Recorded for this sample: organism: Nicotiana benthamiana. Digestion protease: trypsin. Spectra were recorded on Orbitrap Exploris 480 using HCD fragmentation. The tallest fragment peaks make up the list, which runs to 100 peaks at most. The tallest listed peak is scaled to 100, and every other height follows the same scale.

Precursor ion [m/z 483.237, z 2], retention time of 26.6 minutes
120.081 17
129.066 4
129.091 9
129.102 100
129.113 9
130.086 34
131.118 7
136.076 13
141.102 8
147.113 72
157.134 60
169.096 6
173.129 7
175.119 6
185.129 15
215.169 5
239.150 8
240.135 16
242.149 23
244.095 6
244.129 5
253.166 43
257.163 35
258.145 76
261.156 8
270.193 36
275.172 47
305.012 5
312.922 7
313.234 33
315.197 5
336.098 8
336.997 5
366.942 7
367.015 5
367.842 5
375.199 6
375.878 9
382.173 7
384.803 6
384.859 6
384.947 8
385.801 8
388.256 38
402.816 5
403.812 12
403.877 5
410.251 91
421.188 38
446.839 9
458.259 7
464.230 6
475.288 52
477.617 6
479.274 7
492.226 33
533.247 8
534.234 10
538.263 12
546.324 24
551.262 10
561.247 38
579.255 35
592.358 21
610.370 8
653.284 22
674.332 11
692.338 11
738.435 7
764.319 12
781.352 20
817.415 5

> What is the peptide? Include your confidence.
ALQDYNNK
Est. probability: 0.99
Not ruled out: -

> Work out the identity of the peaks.
129.102 is y1-H2O, 130.086 is y1-NH3, 136.076 is immonium Y, 147.113 is y1, 157.134 is a2, 185.129 is b2, 244.129 is y2-NH3, 261.156 is y2, 375.199 is y3, 382.173 is y6-H2O++, 538.263 is y4, 653.284 is y5, 764.319 is y6-NH3, 781.352 is y6